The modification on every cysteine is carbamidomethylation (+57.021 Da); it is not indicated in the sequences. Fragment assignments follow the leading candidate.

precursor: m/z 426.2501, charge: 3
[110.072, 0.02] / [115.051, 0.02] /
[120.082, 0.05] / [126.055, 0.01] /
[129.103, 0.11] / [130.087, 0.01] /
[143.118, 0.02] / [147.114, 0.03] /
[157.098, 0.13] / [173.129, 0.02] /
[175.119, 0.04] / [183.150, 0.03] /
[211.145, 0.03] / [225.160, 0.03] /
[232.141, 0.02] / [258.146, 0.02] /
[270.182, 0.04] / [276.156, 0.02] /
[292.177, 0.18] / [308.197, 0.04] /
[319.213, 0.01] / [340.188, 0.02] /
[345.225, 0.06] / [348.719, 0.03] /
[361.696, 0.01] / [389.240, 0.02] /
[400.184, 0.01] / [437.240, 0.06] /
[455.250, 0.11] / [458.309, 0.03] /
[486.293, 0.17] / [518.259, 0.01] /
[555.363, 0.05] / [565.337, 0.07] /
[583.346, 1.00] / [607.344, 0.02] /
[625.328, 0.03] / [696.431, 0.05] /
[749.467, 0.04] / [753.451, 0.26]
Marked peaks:
- y_1, 175.119
- y_2, 232.141
- y_3, 345.225
- y_4, 458.309
- y_5, 555.363
- y_7, 749.467
- b_2, 115.051
- b_5, 400.184
- b_7, 625.328
- b_8^2+, 361.696
Best hit: GGDGIKPPPIIGR
Est. probability: 90%
PTMs: none | Precursor mass error: -1.1 ppm | Protein: Obg-like ATPase 1 (OLA1, Q9NTK5) | Location: 6-18 | Organism: Homo sapiens | Stretches of unproven order: D3-I5
Probable co-eluting peptide: VGLPPLEK, charge 2, m/z 426.76; its peaks: y_1 147.114, b_2 157.098, b_3 270.182, y_2 276.156, y_3 389.240, y_4 486.293, y_5 583.346, y_6 696.431, y_7 753.451

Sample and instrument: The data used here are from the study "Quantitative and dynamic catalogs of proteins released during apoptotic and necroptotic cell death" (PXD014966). Species of origin: Homo sapiens. Recorded for this sample: time: 1 h; method: label-free. Digest: trypsin. MS2 fragmentation method: HCD.